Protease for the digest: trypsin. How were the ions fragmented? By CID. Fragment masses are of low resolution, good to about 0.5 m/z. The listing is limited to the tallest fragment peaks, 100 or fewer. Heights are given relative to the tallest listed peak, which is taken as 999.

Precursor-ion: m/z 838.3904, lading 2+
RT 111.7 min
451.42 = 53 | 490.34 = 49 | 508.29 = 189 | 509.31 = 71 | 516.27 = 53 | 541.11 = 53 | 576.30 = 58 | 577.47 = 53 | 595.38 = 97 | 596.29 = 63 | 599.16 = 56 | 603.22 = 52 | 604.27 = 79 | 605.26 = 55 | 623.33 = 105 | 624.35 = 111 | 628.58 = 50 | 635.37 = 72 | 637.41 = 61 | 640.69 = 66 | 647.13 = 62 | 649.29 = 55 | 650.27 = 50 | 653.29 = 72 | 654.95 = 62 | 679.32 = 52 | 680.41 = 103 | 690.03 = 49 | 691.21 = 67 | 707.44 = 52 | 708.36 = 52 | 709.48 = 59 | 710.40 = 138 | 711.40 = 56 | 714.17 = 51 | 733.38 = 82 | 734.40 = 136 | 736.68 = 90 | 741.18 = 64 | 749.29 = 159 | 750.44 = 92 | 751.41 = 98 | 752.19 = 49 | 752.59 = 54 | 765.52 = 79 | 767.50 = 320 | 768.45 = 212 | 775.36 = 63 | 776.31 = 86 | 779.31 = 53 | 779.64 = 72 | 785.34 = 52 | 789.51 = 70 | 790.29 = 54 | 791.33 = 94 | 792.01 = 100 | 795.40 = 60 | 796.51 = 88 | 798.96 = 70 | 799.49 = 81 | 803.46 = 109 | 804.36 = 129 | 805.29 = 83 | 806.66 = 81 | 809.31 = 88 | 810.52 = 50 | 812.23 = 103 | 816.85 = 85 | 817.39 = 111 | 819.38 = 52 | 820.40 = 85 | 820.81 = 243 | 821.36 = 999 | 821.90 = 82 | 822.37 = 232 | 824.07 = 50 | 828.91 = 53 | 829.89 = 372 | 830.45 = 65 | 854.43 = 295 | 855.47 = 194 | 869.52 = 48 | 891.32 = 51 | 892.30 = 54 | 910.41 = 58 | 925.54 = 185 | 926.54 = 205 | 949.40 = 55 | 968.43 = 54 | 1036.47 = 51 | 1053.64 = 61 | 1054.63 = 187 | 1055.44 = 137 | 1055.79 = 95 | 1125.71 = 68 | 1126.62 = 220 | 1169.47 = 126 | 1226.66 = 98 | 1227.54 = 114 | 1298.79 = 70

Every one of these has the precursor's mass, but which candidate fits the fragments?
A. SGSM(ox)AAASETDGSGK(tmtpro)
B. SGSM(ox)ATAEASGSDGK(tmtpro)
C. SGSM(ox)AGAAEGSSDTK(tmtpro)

Candidate B, SGSM(ox)ATAEASGSDGK(tmtpro).

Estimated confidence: almost certain, 99%
Labelled peaks:
- y1, 451.42
- y2, 508.29
- y3, 623.33
- y4, 710.40
- y5, 767.50
- y6, 854.43
- y7, 925.54
- y8, 1054.63
- y10, 1226.66
- b8, 751.41
- y2-H2O, 490.34
- b7-H2O, 604.27
- b8-H2O, 733.38
- b9-H2O, 804.36
- b10-H2O, 891.32
- prec-H2O^2+, 829.89
- y2 M+1, 509.31
- y4 M+1, 711.40
- b9-H2O M+1, 805.29
- y6 M+1, 855.47
- y8 M+1, 1055.44